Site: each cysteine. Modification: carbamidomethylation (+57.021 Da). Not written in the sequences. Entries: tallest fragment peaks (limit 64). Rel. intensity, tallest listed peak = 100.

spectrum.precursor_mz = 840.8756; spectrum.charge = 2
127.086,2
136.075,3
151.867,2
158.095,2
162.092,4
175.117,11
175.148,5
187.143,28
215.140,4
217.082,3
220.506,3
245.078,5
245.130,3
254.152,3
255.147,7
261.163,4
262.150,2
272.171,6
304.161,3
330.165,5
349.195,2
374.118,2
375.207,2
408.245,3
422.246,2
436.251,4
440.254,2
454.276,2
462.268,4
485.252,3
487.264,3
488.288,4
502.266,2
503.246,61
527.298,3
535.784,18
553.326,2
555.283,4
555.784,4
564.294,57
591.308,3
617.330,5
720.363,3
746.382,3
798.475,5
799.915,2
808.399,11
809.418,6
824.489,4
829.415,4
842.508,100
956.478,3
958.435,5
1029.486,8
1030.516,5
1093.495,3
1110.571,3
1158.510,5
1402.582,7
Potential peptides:
1) TIDEEAEM(ox)EELAER (prob. 0.70)
2) none of these (prob. 0.30)
Assigned peaks: y1 at 175.117, y2 at 304.161, y3 at 375.207, y4 at 488.288, y5 at 617.330, y6 at 746.382, y9 at 1093.495, b2 at 215.140, b3 at 330.165, y1-NH3 at 158.095, y7-CH4SO at 829.415, y9-CH4SO at 1029.486, a2 at 187.143

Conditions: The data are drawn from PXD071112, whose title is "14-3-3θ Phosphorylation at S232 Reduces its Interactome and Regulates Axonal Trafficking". The sample analysed here came from Mus musculus. Experimental condition: material: cerebral cortex; genotype: 14-3-3θ S232A knock-in; sex: male; time: 3 months of age; extract: anti-14-3-3θ immunoprecipitation. Protein cleavage by trypsin. The peptide ions were fragmented by HCD; the mass spectrometer was LTQ Orbitrap Velos.